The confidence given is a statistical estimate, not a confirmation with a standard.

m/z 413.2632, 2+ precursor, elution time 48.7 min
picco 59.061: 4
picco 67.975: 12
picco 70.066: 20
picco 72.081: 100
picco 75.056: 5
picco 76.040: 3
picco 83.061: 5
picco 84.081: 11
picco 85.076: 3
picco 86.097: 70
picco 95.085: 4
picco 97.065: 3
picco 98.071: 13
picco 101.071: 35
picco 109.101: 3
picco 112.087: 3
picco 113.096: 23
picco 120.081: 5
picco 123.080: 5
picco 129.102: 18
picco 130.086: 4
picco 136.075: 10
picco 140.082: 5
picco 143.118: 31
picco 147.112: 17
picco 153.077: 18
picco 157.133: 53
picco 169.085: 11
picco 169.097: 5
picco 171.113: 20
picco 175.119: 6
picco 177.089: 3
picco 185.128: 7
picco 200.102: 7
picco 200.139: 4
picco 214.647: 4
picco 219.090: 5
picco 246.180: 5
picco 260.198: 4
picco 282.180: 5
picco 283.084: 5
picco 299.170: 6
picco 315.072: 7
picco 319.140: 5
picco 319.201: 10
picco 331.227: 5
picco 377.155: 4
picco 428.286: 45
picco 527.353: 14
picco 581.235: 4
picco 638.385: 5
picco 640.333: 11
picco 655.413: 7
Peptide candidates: {"VAQVPAIK": "secure"}
Molecular formula: C38H68N10O10 | Intensity explained: 70% | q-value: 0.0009 | Protein's organism: Chlamydomonas reinhardtii | Precursor neutral mass: 824.512 Da | Order not shown by the fragments: V1-A2, P5-A6
Fragment ions: y1 147.11; y2 260.20; y4 428.29; y4^2+ 214.65; y5 527.35; y6 655.41; b2 171.11; b3 299.17; y1-H2O 129.10; y1-NH3 130.09; y6-NH3 638.39; a2 143.12; AI-CO internal 157.13; PA internal 169.10; AI internal 185.13; AQ internal 200.10; PAI internal 282.18; imm. P 70.07; imm. V 72.08; imm. K-NH3 84.08; imm. L/I 86.10; imm. Q 101.07

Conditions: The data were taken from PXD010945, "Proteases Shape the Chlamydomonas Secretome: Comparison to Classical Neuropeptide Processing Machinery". Sample source (organism): Chlamydomonas reinhardtii. The digesting enzyme was trypsin. These spectra were measured on Orbitrap Fusion.